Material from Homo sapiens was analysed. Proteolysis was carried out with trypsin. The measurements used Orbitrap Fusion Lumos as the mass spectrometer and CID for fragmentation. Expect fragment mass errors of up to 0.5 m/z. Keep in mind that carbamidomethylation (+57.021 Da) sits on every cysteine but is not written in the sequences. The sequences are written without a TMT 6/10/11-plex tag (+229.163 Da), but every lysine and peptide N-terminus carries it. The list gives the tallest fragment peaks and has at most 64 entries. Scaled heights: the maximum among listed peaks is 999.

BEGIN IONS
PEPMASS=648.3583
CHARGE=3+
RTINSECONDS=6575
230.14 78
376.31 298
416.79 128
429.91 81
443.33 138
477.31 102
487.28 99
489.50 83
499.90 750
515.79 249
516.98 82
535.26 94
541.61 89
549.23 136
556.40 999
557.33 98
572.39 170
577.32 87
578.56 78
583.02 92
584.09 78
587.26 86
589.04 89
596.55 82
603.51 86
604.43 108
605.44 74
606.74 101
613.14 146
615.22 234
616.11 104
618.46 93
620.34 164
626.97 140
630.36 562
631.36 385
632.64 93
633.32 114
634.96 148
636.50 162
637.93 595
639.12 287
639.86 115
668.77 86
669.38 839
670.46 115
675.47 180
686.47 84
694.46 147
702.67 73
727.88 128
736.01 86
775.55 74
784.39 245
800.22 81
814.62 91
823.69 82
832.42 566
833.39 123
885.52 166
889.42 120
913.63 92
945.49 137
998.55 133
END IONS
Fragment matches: y5 (572.39), y6 +P (669.38), y7 +Y (832.42), y7^2 (416.79), y8 +L (945.49), y11^2 +PLL (634.96), b4 (675.47), b6 +PL (885.52), b7 +L (998.55), b7^2 (499.90), b8^2 +L (556.40), b9^2 +Y (637.93), b10^2 +P (686.47), y6+i (670.46), y7+i (833.39)
Rank 1: M[Oxidation]ANIPLLLYPQDGPR
ID confidence: confident, 99%
Alternatives: n/a
Calculated mass: 1942.0549 Da
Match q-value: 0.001
Protein: Prosaposin (PSAP, P07602)
Location: 172-186